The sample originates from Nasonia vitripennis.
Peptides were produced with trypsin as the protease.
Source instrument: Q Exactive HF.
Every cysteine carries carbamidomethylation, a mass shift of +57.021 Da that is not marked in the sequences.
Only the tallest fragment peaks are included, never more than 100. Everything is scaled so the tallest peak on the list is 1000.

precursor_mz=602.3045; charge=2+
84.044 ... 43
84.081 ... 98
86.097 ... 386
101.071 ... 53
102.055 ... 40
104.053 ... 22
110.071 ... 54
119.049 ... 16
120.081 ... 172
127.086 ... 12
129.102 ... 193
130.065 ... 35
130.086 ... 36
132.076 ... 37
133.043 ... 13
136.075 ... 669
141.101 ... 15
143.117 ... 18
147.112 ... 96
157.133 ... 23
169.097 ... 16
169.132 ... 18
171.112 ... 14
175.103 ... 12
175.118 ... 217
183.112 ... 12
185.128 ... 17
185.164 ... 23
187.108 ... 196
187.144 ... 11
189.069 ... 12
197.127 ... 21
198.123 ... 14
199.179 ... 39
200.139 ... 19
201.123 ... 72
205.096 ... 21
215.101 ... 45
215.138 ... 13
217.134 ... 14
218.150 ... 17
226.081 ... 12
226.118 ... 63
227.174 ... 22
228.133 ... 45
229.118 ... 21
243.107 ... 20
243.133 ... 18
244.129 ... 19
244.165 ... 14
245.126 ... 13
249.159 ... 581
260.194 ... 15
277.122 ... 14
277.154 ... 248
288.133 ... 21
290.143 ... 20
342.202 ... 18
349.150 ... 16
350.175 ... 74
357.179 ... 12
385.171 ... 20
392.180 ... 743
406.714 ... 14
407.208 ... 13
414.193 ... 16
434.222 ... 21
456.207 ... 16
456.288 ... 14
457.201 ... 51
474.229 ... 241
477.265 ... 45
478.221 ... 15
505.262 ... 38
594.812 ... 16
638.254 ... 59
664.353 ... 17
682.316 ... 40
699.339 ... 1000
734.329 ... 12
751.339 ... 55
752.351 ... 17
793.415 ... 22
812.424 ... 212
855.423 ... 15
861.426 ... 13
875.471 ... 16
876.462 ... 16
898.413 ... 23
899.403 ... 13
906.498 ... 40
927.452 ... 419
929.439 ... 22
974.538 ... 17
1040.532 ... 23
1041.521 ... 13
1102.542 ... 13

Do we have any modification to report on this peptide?
No, nothing to report.

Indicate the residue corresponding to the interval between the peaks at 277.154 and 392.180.
Peak-to-peak difference 115.026; matches aspartate (D), residue mass 115.027.

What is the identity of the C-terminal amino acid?
Arginine (R).

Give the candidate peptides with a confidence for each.
1. YLDLPQPSDR: 0.99

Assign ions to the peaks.
84.044: imm. Q-NH3
86.097: imm. L/I
101.071: imm. Q
136.075: imm. Y
175.118: y1
198.123: int PQ-CO
201.123: int LD-CO
226.118: int PQ
229.118: int LD
249.159: a2
277.154: b2
290.143: y2
342.202: int LDL
350.175: y6²⁺
392.180: b3
406.714: y7²⁺
457.201: y4-NH3
474.229: y4
505.262: b4
682.316: y6-NH3
699.339: y6
812.424: y7
927.452: y8
1040.532: y9

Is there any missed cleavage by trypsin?
Zero missed sites.

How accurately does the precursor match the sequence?
+1.1 ppm, based on a calculated m/z of 602.3039.

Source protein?
Glutamine synthetase (A0A7M7T9S9), residues 60 to 69.